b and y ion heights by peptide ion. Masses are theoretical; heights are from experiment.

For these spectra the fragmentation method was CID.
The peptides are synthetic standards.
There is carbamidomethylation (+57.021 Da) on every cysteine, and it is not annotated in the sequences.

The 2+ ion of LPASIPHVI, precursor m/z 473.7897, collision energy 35
m_z:211.144, ab:6, ann:b2
m_z:231.170, ab:4, ann:y2
m_z:233.145, ab:1, ann:y4^2
m_z:282.181, ab:3, ann:b3
m_z:289.687, ab:1, ann:y5^2
m_z:333.203, ab:1, ann:y6^2
m_z:358.708, ab:27, ann:b7^2
m_z:368.229, ab:1, ann:y3
m_z:369.213, ab:4, ann:b4
m_z:408.242, ab:44, ann:b8^2
m_z:417.248, ab:100, ann:y8^2
m_z:465.282, ab:22, ann:y4
m_z:482.297, ab:3, ann:b5
m_z:578.366, ab:3, ann:y5
m_z:579.350, ab:2, ann:b6
m_z:665.398, ab:8, ann:y6
m_z:716.409, ab:12, ann:b7
m_z:736.435, ab:19, ann:y7
m_z:815.477, ab:1, ann:b8
m_z:833.488, ab:4, ann:y8

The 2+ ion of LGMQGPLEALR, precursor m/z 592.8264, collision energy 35
m_z:171.113, ab:1, ann:b2
m_z:175.119, ab:2, ann:y1
m_z:288.203, ab:4, ann:y2
m_z:301.187, ab:1, ann:y5^2
m_z:302.153, ab:5, ann:b3
m_z:349.713, ab:1, ann:y6^2
m_z:359.240, ab:16, ann:y3
m_z:378.224, ab:1, ann:y7^2
m_z:430.212, ab:17, ann:b4
m_z:442.253, ab:16, ann:y8^2
m_z:487.233, ab:7, ann:b5
m_z:488.283, ab:11, ann:y4
m_z:507.774, ab:37, ann:y9^2
m_z:536.284, ab:7, ann:y10^2
m_z:584.286, ab:18, ann:b6
m_z:601.367, ab:2, ann:y5
m_z:697.370, ab:3, ann:b7
m_z:698.420, ab:43, ann:y6
m_z:755.441, ab:100, ann:y7
m_z:826.413, ab:6, ann:b8
m_z:883.500, ab:25, ann:y8
m_z:897.450, ab:3, ann:b9
m_z:1010.534, ab:5, ann:b10
m_z:1014.540, ab:2, ann:y9
m_z:1071.562, ab:4, ann:y10

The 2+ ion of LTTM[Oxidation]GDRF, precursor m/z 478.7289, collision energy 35
m_z:166.086, ab:11, ann:y1
m_z:215.139, ab:18, ann:b2
m_z:316.187, ab:2, ann:b3
m_z:321.139, ab:3, ann:y5^2
m_z:322.187, ab:9, ann:y2
m_z:371.663, ab:100, ann:y6^2
m_z:396.189, ab:16, ann:b7^2
m_z:422.187, ab:11, ann:y7^2
m_z:437.214, ab:12, ann:y3
m_z:463.222, ab:7, ann:b4
m_z:494.236, ab:39, ann:y4
m_z:520.244, ab:1, ann:b5
m_z:635.271, ab:3, ann:b6
m_z:641.271, ab:24, ann:y5
m_z:742.319, ab:66, ann:y6
m_z:791.372, ab:16, ann:b7
m_z:843.367, ab:11, ann:y7

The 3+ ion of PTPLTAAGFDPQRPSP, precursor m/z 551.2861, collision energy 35
m_z:199.108, ab:1, ann:b2
m_z:203.103, ab:2, ann:y2
m_z:296.160, ab:1, ann:b3
m_z:300.155, ab:42, ann:y3
m_z:341.188, ab:53, ann:y6^2
m_z:398.701, ab:17, ann:y7^2
m_z:409.245, ab:4, ann:b4
m_z:456.257, ab:12, ann:y4
m_z:472.235, ab:17, ann:y8^2
m_z:500.746, ab:11, ann:y9^2
m_z:510.292, ab:8, ann:b5
m_z:536.265, ab:38, ann:y10^2
m_z:581.329, ab:19, ann:b6
m_z:584.315, ab:3, ann:y5
m_z:622.307, ab:2, ann:y12^2
m_z:652.366, ab:16, ann:b7
m_z:676.852, ab:100, ann:b13^2
m_z:678.849, ab:6, ann:y13^2
m_z:681.368, ab:47, ann:y6
m_z:709.388, ab:19, ann:b8
m_z:727.375, ab:11, ann:y14^2
m_z:768.894, ab:90, ann:b15^2
m_z:796.395, ab:14, ann:y7
m_z:856.456, ab:5, ann:b9
m_z:943.463, ab:2, ann:y8
m_z:971.483, ab:18, ann:b10
m_z:1000.485, ab:2, ann:y9
m_z:1196.595, ab:1, ann:b12
m_z:1352.696, ab:1, ann:b13

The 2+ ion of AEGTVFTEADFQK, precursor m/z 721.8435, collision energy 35
m_z:258.108, ab:5, ann:b3
m_z:275.171, ab:1, ann:y2
m_z:359.156, ab:7, ann:b4
m_z:369.177, ab:4, ann:y6^2
m_z:422.240, ab:15, ann:y3
m_z:458.225, ab:11, ann:b5
m_z:493.235, ab:1, ann:y8^2
m_z:537.267, ab:9, ann:y4
m_z:593.293, ab:2, ann:y10^2
m_z:605.293, ab:6, ann:b6
m_z:608.304, ab:19, ann:y5
m_z:621.804, ab:19, ann:y11^2
m_z:686.325, ab:4, ann:y12^2
m_z:706.341, ab:7, ann:b7
m_z:737.346, ab:16, ann:y6
m_z:835.383, ab:6, ann:b8
m_z:838.394, ab:34, ann:y7
m_z:906.420, ab:2, ann:b9
m_z:985.463, ab:100, ann:y8
m_z:1021.447, ab:15, ann:b10
m_z:1084.531, ab:23, ann:y9
m_z:1168.516, ab:4, ann:b11
m_z:1185.579, ab:2, ann:y10
m_z:1242.600, ab:11, ann:y11
m_z:1296.574, ab:6, ann:b12
m_z:1371.643, ab:1, ann:y12

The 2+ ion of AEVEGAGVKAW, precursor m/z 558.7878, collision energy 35
m_z:201.087, ab:17, ann:b2
m_z:205.097, ab:27, ann:y1
m_z:276.134, ab:34, ann:y2
m_z:300.155, ab:16, ann:b3
m_z:316.182, ab:1, ann:y6^2
m_z:404.229, ab:100, ann:y3
m_z:409.214, ab:1, ann:y8^2
m_z:421.224, ab:1, ann:b9^2
m_z:429.198, ab:19, ann:b4
m_z:456.743, ab:8, ann:b10^2
m_z:458.748, ab:38, ann:y9^2
m_z:486.219, ab:8, ann:b5
m_z:503.298, ab:15, ann:y4
m_z:523.269, ab:5, ann:y10^2
m_z:614.278, ab:10, ann:b7
m_z:631.356, ab:14, ann:y6
m_z:688.378, ab:53, ann:y7
m_z:713.346, ab:79, ann:b8
m_z:817.420, ab:30, ann:y8
m_z:841.441, ab:32, ann:b9
m_z:912.479, ab:60, ann:b10
m_z:916.489, ab:22, ann:y9
m_z:1045.531, ab:1, ann:y10

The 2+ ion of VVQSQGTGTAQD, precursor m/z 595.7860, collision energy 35
m_z:199.144, ab:5, ann:b2
m_z:262.103, ab:14, ann:y2
m_z:327.203, ab:41, ann:b3
m_z:333.140, ab:10, ann:y3
m_z:414.235, ab:20, ann:b4
m_z:434.188, ab:10, ann:y4
m_z:491.210, ab:60, ann:y5
m_z:542.293, ab:98, ann:b5
m_z:649.279, ab:100, ann:y7
m_z:700.362, ab:66, ann:b7
m_z:757.384, ab:9, ann:b8
m_z:777.337, ab:23, ann:y8
m_z:858.432, ab:22, ann:b9
m_z:864.369, ab:57, ann:y9
m_z:929.469, ab:27, ann:b10
m_z:992.428, ab:6, ann:y10
m_z:1057.527, ab:5, ann:b11

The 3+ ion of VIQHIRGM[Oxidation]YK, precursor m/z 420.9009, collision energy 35
m_z:147.113, ab:1, ann:y1
m_z:213.160, ab:11, ann:b2
m_z:229.109, ab:1, ann:y3^2
m_z:257.620, ab:1, ann:y4^2
m_z:296.184, ab:1, ann:b5^2
m_z:310.176, ab:1, ann:y2
m_z:335.671, ab:3, ann:y5^2
m_z:341.218, ab:2, ann:b3
m_z:374.235, ab:1, ann:b6^2
m_z:392.213, ab:5, ann:y6^2
m_z:457.212, ab:1, ann:y3
m_z:460.742, ab:17, ann:y7^2
m_z:476.263, ab:1, ann:b8^2
m_z:478.277, ab:1, ann:b4
m_z:514.233, ab:1, ann:y4
m_z:524.771, ab:100, ann:y8^2
m_z:557.795, ab:1, ann:b9^2
m_z:581.313, ab:36, ann:y9^2
m_z:591.361, ab:1, ann:b5
m_z:670.334, ab:1, ann:y5
m_z:747.462, ab:1, ann:b6
m_z:783.418, ab:1, ann:y6
m_z:920.477, ab:1, ann:y7
m_z:951.519, ab:1, ann:b8

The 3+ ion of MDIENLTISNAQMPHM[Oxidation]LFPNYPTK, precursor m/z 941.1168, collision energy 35
m_z:311.663, ab:5, ann:y5^2
m_z:345.213, ab:9, ann:y3
m_z:360.159, ab:11, ann:b3
m_z:360.190, ab:11, ann:y6^2
m_z:489.201, ab:23, ann:b4
m_z:490.266, ab:13, ann:y8^2
m_z:508.277, ab:14, ann:y4
m_z:563.784, ab:5, ann:y9^2
m_z:603.244, ab:14, ann:b5
m_z:622.320, ab:3, ann:y5
m_z:632.313, ab:59, ann:y10^2
m_z:716.328, ab:37, ann:b6
m_z:719.372, ab:52, ann:y6
m_z:746.360, ab:53, ann:y12^2
m_z:810.389, ab:65, ann:y13^2
m_z:817.376, ab:30, ann:b7
m_z:845.908, ab:34, ann:y14^2
m_z:866.441, ab:45, ann:y7
m_z:930.460, ab:74, ann:b8
m_z:946.445, ab:9, ann:y16^2
m_z:978.455, ab:20, ann:b17^2
m_z:979.525, ab:11, ann:y8
m_z:1002.987, ab:57, ann:y17^2
m_z:1017.492, ab:59, ann:b9
m_z:1051.989, ab:17, ann:b18^2
m_z:1100.515, ab:35, ann:b19^2
m_z:1110.053, ab:58, ann:y19^2
m_z:1126.560, ab:4, ann:y9
m_z:1131.535, ab:19, ann:b10
m_z:1167.074, ab:62, ann:y20^2
m_z:1202.572, ab:13, ann:b11
m_z:1231.596, ab:100, ann:y21^2
m_z:1239.068, ab:8, ann:b21^2
m_z:1263.619, ab:22, ann:y10
m_z:1287.595, ab:16, ann:b22^2
m_z:1330.631, ab:21, ann:b12
m_z:1338.119, ab:2, ann:b23^2
m_z:1345.651, ab:20, ann:y23^2
m_z:1360.672, ab:33, ann:y11
m_z:1461.671, ab:12, ann:b13
m_z:1491.712, ab:10, ann:y12
m_z:1558.724, ab:7, ann:b14
m_z:1619.771, ab:4, ann:y13
m_z:1690.808, ab:3, ann:y14

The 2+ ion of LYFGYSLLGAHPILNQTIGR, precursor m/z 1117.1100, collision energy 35
m_z:345.224, ab:1, ann:y3
m_z:424.223, ab:2, ann:b3
m_z:446.272, ab:2, ann:y4
m_z:481.245, ab:1, ann:b4
m_z:574.331, ab:4, ann:y5
m_z:574.830, ab:4, ann:y10^2
m_z:610.349, ab:1, ann:y11^2
m_z:638.860, ab:1, ann:y12^2
m_z:644.308, ab:2, ann:b5
m_z:688.374, ab:9, ann:y6
m_z:731.340, ab:3, ann:b6
m_z:751.944, ab:2, ann:y14^2
m_z:773.427, ab:1, ann:b14^2
m_z:795.460, ab:4, ann:y15^2
m_z:801.458, ab:17, ann:y7
m_z:830.448, ab:2, ann:b15^2
m_z:844.424, ab:5, ann:b7
m_z:876.991, ab:5, ann:y16^2
m_z:894.478, ab:1, ann:b16^2
m_z:905.502, ab:14, ann:y17^2
m_z:914.542, ab:7, ann:y8
m_z:945.001, ab:4, ann:b17^2
m_z:957.508, ab:4, ann:b8
m_z:979.036, ab:20, ann:y18^2
m_z:1001.543, ab:3, ann:b18^2
m_z:1011.595, ab:100, ann:y9
m_z:1014.529, ab:1, ann:b9
m_z:1030.054, ab:2, ann:b19^2
m_z:1085.567, ab:29, ann:b10
m_z:1148.653, ab:62, ann:y10
m_z:1219.691, ab:16, ann:y11
m_z:1222.625, ab:48, ann:b11
m_z:1276.712, ab:72, ann:y12
m_z:1319.678, ab:5, ann:b12
m_z:1389.796, ab:22, ann:y13
m_z:1432.762, ab:8, ann:b13
m_z:1502.880, ab:7, ann:y14
m_z:1545.846, ab:5, ann:b14
m_z:1589.912, ab:6, ann:y15
m_z:1659.889, ab:2, ann:b15
m_z:1752.976, ab:1, ann:y16
m_z:1787.948, ab:2, ann:b16
m_z:1957.065, ab:1, ann:y18

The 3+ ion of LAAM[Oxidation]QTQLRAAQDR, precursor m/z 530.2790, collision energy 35
m_z:175.119, ab:1, ann:y1
m_z:185.128, ab:8, ann:b2
m_z:209.606, ab:1, ann:y3^2
m_z:245.124, ab:1, ann:y4^2
m_z:256.166, ab:2, ann:b3
m_z:280.643, ab:1, ann:y5^2
m_z:290.146, ab:1, ann:y2
m_z:358.694, ab:2, ann:y6^2
m_z:403.201, ab:2, ann:b4
m_z:415.236, ab:5, ann:y7^2
m_z:418.204, ab:1, ann:y3
m_z:479.265, ab:6, ann:y8^2
m_z:489.242, ab:1, ann:y4
m_z:515.279, ab:2, ann:b9^2
m_z:550.798, ab:1, ann:b10^2
m_z:560.279, ab:2, ann:y5
m_z:586.316, ab:1, ann:b11^2
m_z:593.818, ab:17, ann:y10^2
m_z:632.307, ab:28, ann:b6
m_z:667.336, ab:25, ann:y11^2
m_z:702.854, ab:100, ann:y12^2
m_z:707.859, ab:4, ann:b13^2
m_z:738.373, ab:27, ann:y13^2
m_z:760.366, ab:1, ann:b7
m_z:873.450, ab:1, ann:b8
m_z:957.522, ab:1, ann:y8
m_z:1171.625, ab:1, ann:b11